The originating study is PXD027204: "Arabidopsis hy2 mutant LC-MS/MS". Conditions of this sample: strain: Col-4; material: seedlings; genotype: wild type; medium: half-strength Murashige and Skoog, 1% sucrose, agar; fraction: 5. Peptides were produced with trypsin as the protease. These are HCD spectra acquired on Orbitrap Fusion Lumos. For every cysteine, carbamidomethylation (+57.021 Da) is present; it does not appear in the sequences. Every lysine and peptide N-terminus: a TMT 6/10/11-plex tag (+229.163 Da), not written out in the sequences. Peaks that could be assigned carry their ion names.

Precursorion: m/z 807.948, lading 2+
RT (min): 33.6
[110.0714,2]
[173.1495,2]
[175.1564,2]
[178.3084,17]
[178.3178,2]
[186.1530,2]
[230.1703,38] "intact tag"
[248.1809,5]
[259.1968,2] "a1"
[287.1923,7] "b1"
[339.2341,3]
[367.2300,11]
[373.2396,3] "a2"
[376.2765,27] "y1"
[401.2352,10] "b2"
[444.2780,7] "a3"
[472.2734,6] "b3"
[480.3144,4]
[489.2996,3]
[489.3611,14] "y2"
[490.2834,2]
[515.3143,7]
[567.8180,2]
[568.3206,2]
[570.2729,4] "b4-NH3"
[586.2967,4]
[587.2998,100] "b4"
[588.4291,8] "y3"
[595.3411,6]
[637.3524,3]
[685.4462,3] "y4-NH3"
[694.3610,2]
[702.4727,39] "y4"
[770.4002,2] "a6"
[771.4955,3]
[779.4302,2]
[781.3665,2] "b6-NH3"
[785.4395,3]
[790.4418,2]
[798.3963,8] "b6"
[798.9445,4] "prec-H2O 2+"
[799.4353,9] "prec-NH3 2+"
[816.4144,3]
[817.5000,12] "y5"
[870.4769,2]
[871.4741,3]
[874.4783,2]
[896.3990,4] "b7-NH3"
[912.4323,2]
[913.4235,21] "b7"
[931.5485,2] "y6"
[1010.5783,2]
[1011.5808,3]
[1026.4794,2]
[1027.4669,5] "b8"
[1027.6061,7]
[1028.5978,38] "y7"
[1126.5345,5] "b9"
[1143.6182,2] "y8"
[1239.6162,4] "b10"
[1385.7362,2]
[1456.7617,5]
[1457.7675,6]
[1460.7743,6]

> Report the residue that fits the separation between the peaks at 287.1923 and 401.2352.
The match is asparagine (N): gap 114.0429, residue mass 114.0429.

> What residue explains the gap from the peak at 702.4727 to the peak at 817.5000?
The residue mass of asparagine (N) with deamidation is 115.0269, which matches the gap of 115.0273.

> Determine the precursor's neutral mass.
1613.881 Da, found by subtracting 1.00728 from the m/z and multiplying the difference by 2.

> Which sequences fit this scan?
GNADPNN(+0.98)NVLK (0.99)

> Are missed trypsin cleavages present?
Missed sites: 0.

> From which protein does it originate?
Glycine dehydrogenase (decarboxylating) 2, mitochondrial (GLDP2, O80988), residues 965 to 975 (other genes whose proteins hold it: 4).

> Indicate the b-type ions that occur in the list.
b1, b2, b3, b4, b6, b7, b8, b9 and b10.